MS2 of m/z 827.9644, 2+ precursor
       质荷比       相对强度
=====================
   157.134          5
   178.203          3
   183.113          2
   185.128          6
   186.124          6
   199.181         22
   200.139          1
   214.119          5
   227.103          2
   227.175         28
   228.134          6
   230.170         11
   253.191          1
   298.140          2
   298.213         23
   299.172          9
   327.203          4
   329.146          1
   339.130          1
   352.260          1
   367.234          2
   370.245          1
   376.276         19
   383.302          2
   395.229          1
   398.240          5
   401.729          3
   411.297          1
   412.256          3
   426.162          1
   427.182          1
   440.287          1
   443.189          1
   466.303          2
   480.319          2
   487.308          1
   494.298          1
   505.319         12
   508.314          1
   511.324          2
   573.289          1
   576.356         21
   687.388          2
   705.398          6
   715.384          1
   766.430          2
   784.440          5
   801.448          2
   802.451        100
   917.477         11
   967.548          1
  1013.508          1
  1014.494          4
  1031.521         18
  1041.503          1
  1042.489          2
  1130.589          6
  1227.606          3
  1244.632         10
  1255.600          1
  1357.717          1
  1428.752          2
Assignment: IIAINVNDPEAEK(tmt) - 0.99
Modified residues: a TMT 6/10/11-plex tag on K13 | Molecular formula: C70[13C]4H124N17[15N]O24 | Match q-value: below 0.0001 | From protein: Inorganic pyrophosphatase 2, mitochondrial (Ppa2, Q91VM9) | Location: 199-211 | Protein's organism: Mus musculus | Residues whose order the peaks leave open: none
Fragment annotation: 802.451 (y5+), 227.175 (b2+), 298.213 (b3+), 199.181 (a2+), 576.356 (y3+), 376.276 (y1+), 1031.521 (y7+), 505.319 (y2+), 917.477 (y6+), 230.170 (tag ion), 1244.632 (y9+), 299.172 (int AIN), 1130.589 (y8+), 228.134 (int IN), 186.124 (int NV-CO), 705.398 (y4+), 185.128 (int IA), 157.134 (int IA-CO), 214.119 (int NV), 398.240 (int AINV), 784.440 (y5-H2O+), 1014.494 (y7-NH3+), 327.203 (int INV), 412.256 (int IAIN), 1227.606 (y9-NH3+), 687.388 (y4-H2O+), 227.103 (int PE), 383.302 (a4+), 298.140 (int PEA), 1428.752 (y11+), 443.189 (int NVND), 508.314 (b5-NH3+), 487.308 (y2-H2O+), 1357.717 (y10+), 329.146 (int VND), 411.297 (b4+), 1013.508 (y7-H2O+), 200.139 (int IN-CO), 427.182 (int PEAE)

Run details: organism=Mus musculus. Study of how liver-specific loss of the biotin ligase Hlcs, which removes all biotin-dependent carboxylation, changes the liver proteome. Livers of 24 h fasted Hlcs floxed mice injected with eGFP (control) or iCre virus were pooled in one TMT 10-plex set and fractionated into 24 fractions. Recorded for this sample: run type: fraction series; material: liver; genotype: Hlcs floxed; time: 24 h fasted; tmt mix: eGFP-injected control and iCre-injected Hlcs liver knockout; fraction: 16. Digestion of the proteins employed trypsin. MS instrument: Orbitrap Fusion Lumos | fragmentation: HCD.